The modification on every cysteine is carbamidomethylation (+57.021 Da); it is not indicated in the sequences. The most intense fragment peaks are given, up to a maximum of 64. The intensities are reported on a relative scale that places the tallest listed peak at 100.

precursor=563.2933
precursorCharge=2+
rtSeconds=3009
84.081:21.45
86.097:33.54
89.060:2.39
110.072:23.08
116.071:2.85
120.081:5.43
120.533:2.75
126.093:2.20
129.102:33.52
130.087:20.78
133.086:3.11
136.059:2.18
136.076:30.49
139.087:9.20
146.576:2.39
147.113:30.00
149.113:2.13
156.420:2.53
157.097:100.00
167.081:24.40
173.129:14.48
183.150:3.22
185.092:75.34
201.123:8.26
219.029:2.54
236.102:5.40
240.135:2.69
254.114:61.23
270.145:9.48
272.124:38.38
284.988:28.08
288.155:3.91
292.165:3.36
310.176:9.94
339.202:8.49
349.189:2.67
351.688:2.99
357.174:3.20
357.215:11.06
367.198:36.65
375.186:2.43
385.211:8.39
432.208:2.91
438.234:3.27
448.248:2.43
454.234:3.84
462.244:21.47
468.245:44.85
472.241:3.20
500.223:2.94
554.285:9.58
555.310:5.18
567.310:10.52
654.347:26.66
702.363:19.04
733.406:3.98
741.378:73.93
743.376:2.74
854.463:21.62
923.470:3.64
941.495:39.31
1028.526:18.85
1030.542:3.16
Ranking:
1. PSSLSSVTGYK [very strong, 99%]
Calculated mass: 1124.5714 Da
Precursor mass error: +0.6 ppm
Explained intensity: 84%
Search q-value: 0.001
Measured neutral mass: 1124.572 Da
Residues whose order the peaks leave open: none
Peak identities: 84.08 imm K-17, 86.10 imm L/I, 129.10 y1-18, 130.09 y1-17, 136.08 imm Y, 147.11 y1, 157.10 a2, 167.08 b2-18, 173.13 SL-28 internal, 185.09 b2, 201.12 SL internal, 254.11 b3-18, 270.15 SSL-18 internal, 272.12 b3, 288.16 SSL internal, 292.17 y2-18, 310.18 y2, 349.19 y3-18, 357.22 a4, 367.20 y3, 375.19 SSLS internal, 385.21 b4, 454.23 b5-18, 462.24 y9-18(2+), 468.25 y4, 472.24 b5, 554.29 p-18(2+), 567.31 y5, 654.35 y6, 741.38 y7, 854.46 y8, 941.50 y9, 1028.53 y10

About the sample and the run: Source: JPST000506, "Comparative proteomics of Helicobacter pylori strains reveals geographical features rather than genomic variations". Conditions of this sample: organism: Helicobacter pylori. The peptides result from digestion with trypsin.